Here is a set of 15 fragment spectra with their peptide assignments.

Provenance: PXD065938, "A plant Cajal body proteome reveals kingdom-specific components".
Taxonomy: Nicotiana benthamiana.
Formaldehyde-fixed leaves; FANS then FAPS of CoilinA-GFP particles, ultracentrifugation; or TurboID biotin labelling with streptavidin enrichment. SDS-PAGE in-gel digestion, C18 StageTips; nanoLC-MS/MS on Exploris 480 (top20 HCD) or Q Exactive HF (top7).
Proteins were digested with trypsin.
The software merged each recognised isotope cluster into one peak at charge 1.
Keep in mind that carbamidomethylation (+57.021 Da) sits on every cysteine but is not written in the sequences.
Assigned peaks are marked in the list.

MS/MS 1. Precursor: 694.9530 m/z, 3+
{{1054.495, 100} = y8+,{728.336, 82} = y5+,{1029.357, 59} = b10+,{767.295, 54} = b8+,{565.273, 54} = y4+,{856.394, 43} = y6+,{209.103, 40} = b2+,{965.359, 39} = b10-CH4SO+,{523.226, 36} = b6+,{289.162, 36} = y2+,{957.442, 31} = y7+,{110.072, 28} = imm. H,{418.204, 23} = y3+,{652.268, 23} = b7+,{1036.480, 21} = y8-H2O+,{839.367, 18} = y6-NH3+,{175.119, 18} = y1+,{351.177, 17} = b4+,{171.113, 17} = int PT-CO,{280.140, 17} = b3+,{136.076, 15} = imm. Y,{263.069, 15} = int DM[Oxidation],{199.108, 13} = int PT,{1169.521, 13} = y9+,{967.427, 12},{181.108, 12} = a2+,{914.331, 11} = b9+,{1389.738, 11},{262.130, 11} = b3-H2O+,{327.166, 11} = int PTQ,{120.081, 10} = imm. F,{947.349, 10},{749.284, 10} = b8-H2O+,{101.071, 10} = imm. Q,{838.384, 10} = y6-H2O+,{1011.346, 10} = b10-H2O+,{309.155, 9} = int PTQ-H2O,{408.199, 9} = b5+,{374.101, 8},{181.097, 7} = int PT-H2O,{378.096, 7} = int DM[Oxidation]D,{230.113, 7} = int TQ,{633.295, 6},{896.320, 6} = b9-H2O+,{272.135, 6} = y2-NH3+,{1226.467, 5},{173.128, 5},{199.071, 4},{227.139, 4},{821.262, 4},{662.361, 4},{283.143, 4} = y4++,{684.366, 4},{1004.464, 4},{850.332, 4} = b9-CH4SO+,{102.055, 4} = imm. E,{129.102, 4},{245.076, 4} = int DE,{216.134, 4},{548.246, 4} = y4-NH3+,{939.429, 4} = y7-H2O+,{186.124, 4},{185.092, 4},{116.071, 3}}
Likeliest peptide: HAAAGDEDM[Oxidation]DPTQYFENR
Confidence: confident

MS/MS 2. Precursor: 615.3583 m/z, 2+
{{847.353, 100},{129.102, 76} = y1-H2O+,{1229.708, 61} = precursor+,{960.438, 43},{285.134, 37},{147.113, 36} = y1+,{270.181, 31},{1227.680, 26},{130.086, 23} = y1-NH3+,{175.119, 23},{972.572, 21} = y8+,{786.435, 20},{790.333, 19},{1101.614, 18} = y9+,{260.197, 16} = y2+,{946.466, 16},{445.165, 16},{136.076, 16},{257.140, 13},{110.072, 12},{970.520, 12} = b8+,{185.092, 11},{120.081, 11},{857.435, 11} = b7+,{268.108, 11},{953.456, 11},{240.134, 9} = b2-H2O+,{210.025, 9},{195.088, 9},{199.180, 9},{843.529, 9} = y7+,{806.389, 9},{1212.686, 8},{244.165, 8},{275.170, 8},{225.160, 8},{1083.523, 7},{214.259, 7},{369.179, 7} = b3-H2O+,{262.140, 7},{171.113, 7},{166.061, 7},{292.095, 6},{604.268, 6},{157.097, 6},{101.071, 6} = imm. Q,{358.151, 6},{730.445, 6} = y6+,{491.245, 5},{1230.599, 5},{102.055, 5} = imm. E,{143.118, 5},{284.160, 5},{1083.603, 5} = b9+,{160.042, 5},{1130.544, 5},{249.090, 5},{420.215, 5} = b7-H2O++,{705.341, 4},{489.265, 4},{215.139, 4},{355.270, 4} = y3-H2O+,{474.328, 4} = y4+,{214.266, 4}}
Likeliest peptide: KEELQQTILK
Confidence: confident

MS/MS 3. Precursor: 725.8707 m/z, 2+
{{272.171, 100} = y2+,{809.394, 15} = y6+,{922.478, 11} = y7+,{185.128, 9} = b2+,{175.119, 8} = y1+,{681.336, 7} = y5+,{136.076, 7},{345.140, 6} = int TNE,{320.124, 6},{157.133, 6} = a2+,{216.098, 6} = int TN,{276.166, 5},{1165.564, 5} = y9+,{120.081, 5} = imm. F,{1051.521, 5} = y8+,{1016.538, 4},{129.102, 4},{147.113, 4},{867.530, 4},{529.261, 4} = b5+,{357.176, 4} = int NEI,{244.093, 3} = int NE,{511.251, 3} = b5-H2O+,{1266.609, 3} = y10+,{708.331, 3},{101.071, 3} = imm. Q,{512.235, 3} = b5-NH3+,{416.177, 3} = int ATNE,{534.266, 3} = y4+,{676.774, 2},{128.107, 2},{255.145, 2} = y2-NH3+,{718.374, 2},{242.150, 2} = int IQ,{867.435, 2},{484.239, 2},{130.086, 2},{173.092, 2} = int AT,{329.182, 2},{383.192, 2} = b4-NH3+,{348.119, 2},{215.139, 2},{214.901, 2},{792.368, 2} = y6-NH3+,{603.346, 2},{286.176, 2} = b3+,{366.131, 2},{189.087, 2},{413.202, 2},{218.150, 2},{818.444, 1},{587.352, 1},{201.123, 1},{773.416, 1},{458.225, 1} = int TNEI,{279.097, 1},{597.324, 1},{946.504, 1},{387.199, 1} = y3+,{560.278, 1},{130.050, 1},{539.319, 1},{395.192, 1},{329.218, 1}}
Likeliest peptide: LATNEIQFFDPR
Confidence: confident

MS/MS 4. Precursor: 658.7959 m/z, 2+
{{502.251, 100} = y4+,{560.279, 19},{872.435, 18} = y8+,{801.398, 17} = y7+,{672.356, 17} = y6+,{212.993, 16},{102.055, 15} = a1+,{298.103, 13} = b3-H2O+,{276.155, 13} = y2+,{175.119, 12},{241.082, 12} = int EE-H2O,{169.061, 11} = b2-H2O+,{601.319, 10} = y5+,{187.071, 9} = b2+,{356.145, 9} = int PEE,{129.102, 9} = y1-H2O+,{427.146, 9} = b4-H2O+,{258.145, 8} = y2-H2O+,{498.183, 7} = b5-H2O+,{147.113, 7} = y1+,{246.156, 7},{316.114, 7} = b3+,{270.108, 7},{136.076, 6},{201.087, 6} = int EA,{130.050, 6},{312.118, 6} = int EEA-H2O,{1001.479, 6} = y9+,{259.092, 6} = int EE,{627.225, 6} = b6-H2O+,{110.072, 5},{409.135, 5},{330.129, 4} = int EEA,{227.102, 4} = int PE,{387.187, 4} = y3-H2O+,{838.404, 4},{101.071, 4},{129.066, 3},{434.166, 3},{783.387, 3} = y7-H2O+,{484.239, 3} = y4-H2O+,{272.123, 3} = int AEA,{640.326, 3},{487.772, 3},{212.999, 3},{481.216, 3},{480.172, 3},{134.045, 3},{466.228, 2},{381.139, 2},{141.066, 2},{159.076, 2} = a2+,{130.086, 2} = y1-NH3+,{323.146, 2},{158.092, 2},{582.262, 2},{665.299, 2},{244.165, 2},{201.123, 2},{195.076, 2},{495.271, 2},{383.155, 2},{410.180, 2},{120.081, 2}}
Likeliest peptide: EGEEAEAVPEEK
Confidence: confident

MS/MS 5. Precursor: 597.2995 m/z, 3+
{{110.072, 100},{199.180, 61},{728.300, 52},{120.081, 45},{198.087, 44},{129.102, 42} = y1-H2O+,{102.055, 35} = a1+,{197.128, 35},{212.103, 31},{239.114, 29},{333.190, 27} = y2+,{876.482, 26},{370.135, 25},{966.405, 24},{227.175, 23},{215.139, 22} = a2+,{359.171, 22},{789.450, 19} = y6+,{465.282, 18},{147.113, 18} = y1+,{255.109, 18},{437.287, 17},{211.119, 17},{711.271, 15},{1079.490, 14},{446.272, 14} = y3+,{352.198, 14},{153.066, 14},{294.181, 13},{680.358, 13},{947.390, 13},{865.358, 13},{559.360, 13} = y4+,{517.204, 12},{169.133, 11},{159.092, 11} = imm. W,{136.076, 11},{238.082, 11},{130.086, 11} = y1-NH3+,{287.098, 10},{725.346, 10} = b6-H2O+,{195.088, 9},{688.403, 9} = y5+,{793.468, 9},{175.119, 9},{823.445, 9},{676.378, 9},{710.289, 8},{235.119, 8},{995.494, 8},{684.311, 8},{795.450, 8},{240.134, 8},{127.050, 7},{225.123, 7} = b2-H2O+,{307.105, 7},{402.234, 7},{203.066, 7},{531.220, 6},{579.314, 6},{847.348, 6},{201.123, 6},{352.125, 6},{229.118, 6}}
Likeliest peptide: ELEKQDEETEILWK
Confidence: probable

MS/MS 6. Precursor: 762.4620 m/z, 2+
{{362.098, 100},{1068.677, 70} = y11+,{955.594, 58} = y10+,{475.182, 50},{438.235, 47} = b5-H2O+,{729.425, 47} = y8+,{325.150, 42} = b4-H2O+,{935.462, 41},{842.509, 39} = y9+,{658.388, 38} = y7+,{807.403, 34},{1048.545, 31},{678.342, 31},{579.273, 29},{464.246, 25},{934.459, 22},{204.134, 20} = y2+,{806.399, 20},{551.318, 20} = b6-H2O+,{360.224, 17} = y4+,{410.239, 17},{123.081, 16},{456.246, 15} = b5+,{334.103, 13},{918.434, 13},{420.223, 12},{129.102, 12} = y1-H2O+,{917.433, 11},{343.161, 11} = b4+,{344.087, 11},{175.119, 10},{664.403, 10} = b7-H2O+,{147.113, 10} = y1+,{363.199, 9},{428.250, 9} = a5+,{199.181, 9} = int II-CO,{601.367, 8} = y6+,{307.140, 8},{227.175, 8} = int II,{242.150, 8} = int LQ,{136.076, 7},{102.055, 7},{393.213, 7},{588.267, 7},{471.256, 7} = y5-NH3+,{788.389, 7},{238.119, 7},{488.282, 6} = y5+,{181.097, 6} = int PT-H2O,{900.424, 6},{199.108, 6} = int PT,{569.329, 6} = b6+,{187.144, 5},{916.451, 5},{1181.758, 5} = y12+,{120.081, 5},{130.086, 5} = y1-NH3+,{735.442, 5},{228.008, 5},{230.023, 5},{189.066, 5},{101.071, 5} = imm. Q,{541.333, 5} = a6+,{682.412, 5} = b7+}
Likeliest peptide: SGPTIILLAGLQGVGK
Confidence: confident

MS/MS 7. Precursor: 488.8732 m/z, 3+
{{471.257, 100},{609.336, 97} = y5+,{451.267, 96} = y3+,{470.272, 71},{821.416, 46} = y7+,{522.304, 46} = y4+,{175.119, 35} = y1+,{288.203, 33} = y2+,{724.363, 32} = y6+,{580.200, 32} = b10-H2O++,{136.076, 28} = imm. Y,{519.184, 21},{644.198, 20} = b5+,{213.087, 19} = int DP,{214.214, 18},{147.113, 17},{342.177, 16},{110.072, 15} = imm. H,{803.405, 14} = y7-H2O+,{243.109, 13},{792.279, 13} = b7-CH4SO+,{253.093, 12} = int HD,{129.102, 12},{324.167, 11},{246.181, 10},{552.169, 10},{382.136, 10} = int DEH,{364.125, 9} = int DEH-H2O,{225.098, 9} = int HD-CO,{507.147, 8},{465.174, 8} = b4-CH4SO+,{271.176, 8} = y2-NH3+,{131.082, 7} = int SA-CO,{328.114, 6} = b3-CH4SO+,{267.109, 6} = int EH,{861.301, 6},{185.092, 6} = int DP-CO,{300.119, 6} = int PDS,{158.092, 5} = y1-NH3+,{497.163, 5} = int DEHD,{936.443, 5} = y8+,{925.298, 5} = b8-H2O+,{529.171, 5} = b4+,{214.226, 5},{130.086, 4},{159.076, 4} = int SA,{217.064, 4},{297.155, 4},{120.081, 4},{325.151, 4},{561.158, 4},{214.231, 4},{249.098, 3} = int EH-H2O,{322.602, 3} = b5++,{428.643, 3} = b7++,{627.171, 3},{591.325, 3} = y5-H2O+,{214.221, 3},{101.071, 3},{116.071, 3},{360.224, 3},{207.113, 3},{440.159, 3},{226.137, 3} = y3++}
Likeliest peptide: M[Oxidation]DEHDPDSAYLR
Confidence: confident

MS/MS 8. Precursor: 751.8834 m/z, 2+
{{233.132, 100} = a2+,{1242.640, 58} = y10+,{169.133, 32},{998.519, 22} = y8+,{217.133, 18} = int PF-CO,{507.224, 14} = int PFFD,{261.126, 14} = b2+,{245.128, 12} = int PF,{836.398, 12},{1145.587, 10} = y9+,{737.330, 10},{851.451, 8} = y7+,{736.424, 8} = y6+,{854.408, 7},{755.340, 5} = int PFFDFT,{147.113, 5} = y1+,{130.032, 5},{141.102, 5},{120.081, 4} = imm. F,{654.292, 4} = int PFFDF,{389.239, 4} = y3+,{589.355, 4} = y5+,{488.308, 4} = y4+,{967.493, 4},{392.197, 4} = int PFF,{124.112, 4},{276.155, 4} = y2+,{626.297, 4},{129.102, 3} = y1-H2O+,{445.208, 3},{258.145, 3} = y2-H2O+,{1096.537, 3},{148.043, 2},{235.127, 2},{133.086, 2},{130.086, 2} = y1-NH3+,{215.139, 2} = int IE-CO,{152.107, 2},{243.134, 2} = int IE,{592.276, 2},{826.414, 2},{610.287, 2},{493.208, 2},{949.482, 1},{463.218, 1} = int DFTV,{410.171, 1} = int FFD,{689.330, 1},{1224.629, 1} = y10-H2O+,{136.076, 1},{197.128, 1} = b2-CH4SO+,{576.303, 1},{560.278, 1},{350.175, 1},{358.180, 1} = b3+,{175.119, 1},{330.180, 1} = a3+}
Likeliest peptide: M[Oxidation]IPFFDFTVIEK
Confidence: confident

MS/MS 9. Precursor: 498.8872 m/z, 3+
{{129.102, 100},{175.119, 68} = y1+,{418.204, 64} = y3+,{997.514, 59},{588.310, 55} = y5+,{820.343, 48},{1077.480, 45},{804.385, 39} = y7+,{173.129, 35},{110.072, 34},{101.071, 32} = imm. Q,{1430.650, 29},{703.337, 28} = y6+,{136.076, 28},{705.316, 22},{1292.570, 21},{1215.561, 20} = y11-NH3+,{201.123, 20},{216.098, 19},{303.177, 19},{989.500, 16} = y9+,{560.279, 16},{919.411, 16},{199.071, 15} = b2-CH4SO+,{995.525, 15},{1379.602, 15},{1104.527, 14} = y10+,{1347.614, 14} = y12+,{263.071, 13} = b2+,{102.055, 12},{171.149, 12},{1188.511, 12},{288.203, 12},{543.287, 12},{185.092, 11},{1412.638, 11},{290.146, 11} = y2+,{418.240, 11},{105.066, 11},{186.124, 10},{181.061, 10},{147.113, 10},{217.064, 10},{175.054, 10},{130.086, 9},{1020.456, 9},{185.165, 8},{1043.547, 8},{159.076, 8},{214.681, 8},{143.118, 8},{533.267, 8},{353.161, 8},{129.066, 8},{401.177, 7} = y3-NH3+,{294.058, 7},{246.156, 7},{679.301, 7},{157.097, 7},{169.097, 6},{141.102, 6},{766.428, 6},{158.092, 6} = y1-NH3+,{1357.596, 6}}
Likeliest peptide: M[Oxidation]DQDGKTDGIQDR
Confidence: confident

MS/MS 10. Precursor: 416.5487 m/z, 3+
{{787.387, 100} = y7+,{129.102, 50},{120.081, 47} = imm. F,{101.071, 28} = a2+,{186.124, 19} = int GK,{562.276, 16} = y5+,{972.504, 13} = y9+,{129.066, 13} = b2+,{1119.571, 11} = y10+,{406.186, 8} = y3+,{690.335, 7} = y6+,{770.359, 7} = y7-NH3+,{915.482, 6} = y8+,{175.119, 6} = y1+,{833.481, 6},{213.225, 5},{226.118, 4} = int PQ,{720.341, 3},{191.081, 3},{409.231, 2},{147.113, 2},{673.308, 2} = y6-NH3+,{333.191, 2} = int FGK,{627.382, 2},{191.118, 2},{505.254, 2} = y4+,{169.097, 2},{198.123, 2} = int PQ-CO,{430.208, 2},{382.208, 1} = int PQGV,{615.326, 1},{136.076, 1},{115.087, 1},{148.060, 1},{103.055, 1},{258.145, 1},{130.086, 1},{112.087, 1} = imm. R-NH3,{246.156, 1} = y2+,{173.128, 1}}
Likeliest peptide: GAFGKPQGVCAR
Confidence: confident

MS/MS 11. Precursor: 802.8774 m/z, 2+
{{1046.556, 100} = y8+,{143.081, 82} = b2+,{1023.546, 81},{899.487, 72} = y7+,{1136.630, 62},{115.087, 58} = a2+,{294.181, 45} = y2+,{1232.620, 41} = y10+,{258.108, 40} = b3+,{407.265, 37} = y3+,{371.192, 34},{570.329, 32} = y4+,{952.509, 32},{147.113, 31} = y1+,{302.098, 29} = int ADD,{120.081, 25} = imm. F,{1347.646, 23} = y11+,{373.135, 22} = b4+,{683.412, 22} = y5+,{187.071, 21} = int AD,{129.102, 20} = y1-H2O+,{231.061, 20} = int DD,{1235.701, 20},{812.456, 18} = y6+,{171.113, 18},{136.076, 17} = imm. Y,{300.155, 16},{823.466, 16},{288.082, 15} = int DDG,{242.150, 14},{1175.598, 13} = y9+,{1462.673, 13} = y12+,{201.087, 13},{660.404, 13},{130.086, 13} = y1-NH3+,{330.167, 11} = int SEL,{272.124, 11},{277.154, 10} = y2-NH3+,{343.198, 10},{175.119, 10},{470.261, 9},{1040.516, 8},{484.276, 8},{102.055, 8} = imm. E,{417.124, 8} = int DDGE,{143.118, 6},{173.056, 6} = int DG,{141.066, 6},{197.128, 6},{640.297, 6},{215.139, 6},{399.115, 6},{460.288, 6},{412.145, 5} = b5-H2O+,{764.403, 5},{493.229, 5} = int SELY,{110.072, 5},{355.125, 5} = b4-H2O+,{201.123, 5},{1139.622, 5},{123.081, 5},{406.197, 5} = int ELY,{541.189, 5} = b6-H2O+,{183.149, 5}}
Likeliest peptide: AADDGEFSELYLFK
Confidence: confident

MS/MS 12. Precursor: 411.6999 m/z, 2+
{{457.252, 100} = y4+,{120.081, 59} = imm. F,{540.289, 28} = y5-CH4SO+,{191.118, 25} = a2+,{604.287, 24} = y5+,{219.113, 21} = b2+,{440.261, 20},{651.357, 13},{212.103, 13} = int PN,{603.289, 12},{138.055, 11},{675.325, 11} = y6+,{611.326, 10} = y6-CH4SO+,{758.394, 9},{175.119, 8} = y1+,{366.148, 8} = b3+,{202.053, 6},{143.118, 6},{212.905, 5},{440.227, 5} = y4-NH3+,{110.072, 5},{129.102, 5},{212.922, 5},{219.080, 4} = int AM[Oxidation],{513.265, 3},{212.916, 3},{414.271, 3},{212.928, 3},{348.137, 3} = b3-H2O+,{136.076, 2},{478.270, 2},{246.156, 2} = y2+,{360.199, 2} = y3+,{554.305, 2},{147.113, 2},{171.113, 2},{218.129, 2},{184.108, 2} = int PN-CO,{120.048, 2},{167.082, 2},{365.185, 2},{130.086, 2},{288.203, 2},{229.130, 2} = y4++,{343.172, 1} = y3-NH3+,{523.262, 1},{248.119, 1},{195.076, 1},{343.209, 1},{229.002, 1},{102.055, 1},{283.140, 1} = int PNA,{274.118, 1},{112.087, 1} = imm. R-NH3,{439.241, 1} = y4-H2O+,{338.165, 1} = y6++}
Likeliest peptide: FAM[Oxidation]PNAR
Confidence: confident

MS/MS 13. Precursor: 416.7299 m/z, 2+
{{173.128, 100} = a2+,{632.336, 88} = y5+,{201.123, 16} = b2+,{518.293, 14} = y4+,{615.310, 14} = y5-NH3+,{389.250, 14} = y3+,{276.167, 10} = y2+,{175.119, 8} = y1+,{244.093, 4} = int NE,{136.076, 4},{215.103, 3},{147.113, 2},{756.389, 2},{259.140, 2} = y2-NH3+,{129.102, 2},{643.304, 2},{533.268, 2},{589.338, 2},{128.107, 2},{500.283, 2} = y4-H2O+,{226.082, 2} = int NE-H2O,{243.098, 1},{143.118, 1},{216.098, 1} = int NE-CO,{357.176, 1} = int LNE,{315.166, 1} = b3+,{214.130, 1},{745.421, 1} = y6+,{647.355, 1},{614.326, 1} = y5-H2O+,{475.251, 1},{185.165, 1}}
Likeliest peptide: SLNEITR
Confidence: confident

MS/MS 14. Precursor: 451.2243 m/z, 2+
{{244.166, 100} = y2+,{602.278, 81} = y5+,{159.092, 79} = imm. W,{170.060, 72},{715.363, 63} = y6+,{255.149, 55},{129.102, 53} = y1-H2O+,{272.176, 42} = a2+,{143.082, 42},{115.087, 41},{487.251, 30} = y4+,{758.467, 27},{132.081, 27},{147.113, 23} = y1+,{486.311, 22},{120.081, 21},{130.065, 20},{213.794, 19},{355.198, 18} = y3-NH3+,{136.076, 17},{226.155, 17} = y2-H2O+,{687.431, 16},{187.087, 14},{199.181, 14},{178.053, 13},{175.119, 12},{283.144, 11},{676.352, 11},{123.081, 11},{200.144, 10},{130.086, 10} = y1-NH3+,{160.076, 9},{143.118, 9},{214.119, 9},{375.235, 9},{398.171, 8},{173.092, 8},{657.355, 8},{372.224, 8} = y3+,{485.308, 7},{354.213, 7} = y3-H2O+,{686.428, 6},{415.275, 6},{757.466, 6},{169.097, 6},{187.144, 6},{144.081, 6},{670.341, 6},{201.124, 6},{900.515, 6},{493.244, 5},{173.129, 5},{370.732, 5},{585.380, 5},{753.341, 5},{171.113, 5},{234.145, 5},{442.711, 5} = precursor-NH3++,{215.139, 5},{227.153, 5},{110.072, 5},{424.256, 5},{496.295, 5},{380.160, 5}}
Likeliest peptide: WLDDQPK
Confidence: confident

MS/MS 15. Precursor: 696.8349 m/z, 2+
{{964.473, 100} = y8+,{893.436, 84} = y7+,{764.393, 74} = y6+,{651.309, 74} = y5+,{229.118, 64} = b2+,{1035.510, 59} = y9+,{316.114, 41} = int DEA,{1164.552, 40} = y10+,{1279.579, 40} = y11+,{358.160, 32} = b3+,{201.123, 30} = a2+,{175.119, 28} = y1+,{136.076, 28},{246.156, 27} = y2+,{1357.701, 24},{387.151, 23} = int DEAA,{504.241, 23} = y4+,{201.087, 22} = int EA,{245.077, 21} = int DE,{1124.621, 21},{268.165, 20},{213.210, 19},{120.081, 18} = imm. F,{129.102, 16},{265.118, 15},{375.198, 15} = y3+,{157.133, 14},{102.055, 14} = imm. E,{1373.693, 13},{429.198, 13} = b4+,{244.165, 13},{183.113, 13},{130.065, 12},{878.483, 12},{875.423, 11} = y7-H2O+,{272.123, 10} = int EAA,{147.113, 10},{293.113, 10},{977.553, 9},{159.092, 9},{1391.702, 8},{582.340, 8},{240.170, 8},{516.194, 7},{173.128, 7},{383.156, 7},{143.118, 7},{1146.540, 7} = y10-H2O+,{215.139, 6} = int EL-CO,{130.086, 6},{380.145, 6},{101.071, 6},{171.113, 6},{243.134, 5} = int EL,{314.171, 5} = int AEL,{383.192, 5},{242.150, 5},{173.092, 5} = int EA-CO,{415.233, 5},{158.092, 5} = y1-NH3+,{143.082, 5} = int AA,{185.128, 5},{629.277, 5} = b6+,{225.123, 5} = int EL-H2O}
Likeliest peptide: IDEAAELFEEAR
Confidence: confident